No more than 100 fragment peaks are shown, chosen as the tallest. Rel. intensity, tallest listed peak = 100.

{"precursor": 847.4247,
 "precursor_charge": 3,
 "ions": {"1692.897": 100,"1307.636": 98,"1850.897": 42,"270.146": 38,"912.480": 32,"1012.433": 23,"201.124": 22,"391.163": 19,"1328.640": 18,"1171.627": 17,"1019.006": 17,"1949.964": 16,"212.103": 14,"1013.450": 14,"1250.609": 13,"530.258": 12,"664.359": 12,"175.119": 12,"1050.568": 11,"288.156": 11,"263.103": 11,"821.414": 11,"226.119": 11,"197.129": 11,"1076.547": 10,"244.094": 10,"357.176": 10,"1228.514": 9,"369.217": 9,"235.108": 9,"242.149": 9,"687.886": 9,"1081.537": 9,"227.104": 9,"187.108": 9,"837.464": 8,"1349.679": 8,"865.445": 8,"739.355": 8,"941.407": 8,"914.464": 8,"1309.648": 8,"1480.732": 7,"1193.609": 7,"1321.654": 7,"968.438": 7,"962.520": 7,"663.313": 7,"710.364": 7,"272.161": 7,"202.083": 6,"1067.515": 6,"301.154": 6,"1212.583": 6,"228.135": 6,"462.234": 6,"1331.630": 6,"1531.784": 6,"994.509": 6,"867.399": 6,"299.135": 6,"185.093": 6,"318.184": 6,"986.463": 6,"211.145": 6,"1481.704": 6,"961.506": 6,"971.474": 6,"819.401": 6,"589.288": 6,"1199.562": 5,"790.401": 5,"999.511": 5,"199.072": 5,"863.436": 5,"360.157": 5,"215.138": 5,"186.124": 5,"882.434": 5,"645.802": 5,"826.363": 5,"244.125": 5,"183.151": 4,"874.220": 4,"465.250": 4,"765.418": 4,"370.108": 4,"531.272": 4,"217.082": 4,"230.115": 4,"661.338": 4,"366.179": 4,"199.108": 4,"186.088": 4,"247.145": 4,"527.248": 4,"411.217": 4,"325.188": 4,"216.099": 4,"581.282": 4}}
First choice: FDQLSVGDVVMVNHNLELPEER
Confidence in the match: 90%
Alternatives: none found
Formula: C110H174N30O37S; Calculated monoisotopic mass: 2539.2377 Da; Intensity explained: 17%; Cleavages seen: 12 of 21; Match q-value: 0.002; Taxon: Danio rerio
Peaks accounted for:
175.119: y1
235.108: a2
263.103: b2
391.163: b3
530.258: y4
790.401: y13^2
819.401: b15-H2O^2
999.511: y8
1019.006: y18^2
1250.609: y10
1349.679: y11
1480.732: y12
1850.897: y16
1949.964: y17

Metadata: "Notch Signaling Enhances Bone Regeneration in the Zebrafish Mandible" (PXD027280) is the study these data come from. The sample is from Danio rerio. Homogenized mandible tissue protein (200 µg) digested by FASP with LysC and trypsin, C18 desalted; nanoUPLC 180 min reversed-phase gradient on Q Exactive HF, positive ESI, Top15 data-dependent HCD. Sample conditions: material: regenerating mandible tissue. The protease here was trypsin. MS used: Q Exactive HF. The peak lists were processed by MaxQuant, which moves fragments of known charge to their 1+ m/z.